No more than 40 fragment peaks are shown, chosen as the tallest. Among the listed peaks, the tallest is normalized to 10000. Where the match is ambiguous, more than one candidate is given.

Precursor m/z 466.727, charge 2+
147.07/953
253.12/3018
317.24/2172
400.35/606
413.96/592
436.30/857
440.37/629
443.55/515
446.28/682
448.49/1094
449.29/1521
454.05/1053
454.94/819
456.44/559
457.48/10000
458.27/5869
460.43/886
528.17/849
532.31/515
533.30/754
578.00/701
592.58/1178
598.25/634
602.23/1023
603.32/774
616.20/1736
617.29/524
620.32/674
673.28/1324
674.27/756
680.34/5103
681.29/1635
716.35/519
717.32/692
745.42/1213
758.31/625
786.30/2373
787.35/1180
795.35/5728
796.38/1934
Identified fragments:
mz,ion
147.07,y1
253.12,b2
317.24,y3
446.28,y4
457.48,p-H2O++
533.30,y5
598.25,b5-H2O
616.20,b5
617.29,b5 isotope
673.28,b6
674.27,b6 isotope
680.34,y6
681.29,y6 isotope
758.31,a7
786.30,b7
787.35,b7 isotope
795.35,y7
796.38,y7 isotope
Putative peptide: HDFSEGLK
Posterior probability: 0.50
Alternative assignments: HDFSEGIK [0.50]
The sequence fits with Ile and with Leu.
Neutral mass: 931.439 Da

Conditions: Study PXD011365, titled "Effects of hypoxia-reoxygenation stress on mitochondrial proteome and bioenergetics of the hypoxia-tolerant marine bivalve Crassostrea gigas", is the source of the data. The sample is from Magallana gigas. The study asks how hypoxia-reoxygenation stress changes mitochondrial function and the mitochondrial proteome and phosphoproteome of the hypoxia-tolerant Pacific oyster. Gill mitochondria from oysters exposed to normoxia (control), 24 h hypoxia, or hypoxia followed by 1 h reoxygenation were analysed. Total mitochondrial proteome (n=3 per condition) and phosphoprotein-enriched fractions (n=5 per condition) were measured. Recorded for this sample: material: gill mitochondria; extract: phosphoprotein-enriched mitochondrial proteins. Digested with trypsin. Fragment masses are of low resolution, good to about 0.5 m/z.